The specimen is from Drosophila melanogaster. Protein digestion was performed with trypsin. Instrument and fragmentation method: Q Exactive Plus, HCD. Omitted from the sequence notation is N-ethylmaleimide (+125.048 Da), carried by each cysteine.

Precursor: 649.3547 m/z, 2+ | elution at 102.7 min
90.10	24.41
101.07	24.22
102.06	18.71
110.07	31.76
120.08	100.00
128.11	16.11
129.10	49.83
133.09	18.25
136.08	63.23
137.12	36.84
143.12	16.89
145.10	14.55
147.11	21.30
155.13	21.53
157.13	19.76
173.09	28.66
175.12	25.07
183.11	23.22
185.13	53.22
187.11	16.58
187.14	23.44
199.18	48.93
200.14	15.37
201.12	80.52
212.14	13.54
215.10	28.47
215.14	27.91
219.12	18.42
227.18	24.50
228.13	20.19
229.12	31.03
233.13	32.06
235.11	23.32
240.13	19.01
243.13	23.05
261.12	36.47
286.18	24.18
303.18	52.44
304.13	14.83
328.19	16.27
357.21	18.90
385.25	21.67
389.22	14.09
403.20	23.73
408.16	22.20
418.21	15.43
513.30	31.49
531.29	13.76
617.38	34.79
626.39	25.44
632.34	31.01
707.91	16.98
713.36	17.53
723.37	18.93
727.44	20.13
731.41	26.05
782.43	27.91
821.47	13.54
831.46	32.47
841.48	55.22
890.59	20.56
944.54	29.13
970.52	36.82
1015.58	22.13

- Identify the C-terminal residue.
  R (arginine).

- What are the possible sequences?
    VDLENTIQSLR(+10.01)	99%

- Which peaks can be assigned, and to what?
  841.48 (y7) | 185.13 (y1) | 970.52 (y8) | 513.30 (y4) | 215.10 (b2) | 626.39 (y5) | 101.07 (Imm-Q) | 385.25 (y3) | 727.44 (y6) | 102.06 (Imm-E) | 187.11 (a2) | 328.19 (b3)

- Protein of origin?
  Lamin Dm0 (Lam, P08928), residues 214 to 224.

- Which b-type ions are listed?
  b2 and b3.

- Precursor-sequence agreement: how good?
  Error in ppm: +2.7 (calculated m/z 649.3529).